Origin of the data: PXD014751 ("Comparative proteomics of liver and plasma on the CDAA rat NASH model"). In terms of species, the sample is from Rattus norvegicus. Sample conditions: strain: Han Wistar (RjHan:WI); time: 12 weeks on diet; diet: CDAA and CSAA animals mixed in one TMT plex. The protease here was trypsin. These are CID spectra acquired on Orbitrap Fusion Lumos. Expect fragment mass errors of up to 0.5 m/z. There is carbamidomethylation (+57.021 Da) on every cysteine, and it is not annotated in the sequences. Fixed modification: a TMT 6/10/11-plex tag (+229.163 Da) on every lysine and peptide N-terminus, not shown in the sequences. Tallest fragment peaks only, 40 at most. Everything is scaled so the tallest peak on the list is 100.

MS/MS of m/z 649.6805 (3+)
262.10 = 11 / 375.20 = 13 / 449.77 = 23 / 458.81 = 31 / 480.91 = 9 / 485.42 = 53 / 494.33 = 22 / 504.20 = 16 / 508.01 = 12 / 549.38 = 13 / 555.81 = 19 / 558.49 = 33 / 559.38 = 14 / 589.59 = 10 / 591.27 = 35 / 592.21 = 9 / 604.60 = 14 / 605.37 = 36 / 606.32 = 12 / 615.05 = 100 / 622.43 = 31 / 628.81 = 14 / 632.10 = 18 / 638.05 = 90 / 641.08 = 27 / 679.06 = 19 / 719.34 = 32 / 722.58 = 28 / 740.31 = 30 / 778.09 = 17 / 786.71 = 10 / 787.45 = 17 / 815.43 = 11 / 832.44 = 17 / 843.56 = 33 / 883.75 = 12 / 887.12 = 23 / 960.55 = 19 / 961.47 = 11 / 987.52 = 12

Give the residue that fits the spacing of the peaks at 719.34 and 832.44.
The spacing comes out at 113.10. That corresponds to leucine or isoleucine (L/I), residue mass 113.08.

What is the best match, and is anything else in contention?
SLQEQTAQLQSELSR - 99%

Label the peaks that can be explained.
y2	262.10
y3	375.20
b6^2	458.81
y8^2	480.91
b7-H2O^2	485.42
b7^2	494.33
y4	504.20
b8-H2O^2	549.38
b8^2	558.49
y5	591.27
y5+i	592.21
b9^2	615.05
b10^2	679.06
y6	719.34
b11^2	722.58
b12-H2O^2	778.09
b5	815.43
y7	832.44
b13^2	843.56
b14^2	887.12
y8	960.55
y8+i	961.47
b7	987.52

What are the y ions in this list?
y2, y3, y4, y5, y6, y7 and y8.